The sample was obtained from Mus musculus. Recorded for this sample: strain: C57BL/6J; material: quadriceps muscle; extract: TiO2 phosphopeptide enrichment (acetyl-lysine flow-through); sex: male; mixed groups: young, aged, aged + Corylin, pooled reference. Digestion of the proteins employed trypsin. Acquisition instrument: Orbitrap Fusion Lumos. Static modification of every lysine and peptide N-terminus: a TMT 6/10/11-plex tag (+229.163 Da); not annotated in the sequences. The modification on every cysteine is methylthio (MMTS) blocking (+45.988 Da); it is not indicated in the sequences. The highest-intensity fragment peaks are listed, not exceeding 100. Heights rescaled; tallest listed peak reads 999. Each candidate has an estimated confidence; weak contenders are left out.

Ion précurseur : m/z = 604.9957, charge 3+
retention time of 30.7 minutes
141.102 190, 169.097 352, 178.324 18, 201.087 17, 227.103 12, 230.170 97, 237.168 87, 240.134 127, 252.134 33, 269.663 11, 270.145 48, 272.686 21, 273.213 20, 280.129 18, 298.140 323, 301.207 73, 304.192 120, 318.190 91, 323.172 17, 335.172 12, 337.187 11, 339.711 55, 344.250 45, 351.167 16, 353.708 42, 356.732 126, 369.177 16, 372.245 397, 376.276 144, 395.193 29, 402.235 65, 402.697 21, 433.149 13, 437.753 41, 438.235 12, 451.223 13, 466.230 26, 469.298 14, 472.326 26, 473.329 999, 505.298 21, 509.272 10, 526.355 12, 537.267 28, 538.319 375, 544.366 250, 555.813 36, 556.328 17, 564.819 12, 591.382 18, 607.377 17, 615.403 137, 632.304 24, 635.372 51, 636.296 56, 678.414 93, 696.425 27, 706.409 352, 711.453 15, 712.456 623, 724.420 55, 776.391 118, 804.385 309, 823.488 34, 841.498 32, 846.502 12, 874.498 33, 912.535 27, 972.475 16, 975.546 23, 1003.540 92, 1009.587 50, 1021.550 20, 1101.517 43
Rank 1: AAPS(+79.97)PAPAEPAAPK (99%)
Modified residues: phosphorylation on S4
Precursor mass error: +3.5 ppm
Intensity explained: 85%
Backbone bonds with an ion: 12 of 13
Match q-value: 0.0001
Source protein: BAG family molecular chaperone regulator 3 (Bag3, Q9JLV1)
Residues: 401-414
Organism: Mus musculus
Observed mass: 1811.965 Da
Residues the ladder does not order: P5-A6
Ion assignments:
y1: 376.276
y2: 473.329
y2²⁺: 237.168
y3: 544.366
y3²⁺: 272.686
y4: 615.403
y5: 712.456
y5²⁺: 356.732
y6: 841.498
y7: 912.535
y8: 1009.587
y8²⁺: 505.298
b1: 301.207
b2: 372.245
b3: 469.298
b4: 636.296
b6: 804.385
b8: 972.475
b9: 1101.517
y3-H2O: 526.355
y6-H2O: 823.488
b4-H3PO4: 538.319
b5-H3PO4: 635.372
b6-H3PO4: 706.409
b8-H3PO4: 874.498
b9-H3PO4: 1003.540
a1: 273.213
a2: 344.250
a6: 776.391
internal AP-CO: 141.102
internal AP: 169.097
internal AE: 201.087
internal EP: 227.103
internal APA: 240.134
internal PAE-H2O: 280.129
internal PAE: 298.140
internal PAPA: 337.187
internal APAE: 369.177
internal PAEP: 395.193
internal APS(+79.97)P: 433.149
internal PAPAE: 466.230
internal PAEPAA: 537.267
intact tag: 230.170